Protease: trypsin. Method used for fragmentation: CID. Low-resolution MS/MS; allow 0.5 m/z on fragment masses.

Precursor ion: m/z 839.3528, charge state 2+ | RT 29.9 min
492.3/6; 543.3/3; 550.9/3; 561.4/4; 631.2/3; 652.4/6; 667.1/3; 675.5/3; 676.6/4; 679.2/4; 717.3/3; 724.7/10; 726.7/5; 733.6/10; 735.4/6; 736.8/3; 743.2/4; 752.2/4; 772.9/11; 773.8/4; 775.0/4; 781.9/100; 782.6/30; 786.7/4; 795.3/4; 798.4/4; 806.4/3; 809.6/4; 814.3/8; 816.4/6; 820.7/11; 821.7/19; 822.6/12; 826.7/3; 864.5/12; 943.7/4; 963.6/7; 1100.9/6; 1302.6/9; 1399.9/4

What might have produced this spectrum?
DPYSDHVENETESR
Estimated confidence: confident
Also possible: none found

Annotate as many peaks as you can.
492.3 y4 | 550.9 y9++ | 717.3 y6-H2O | 733.6 y12++ | 735.4 y6 | 772.9 y13-H2O++ | 781.9 y13++ | 814.3 b7 | 864.5 y7 | 963.6 y8 | 1302.6 y11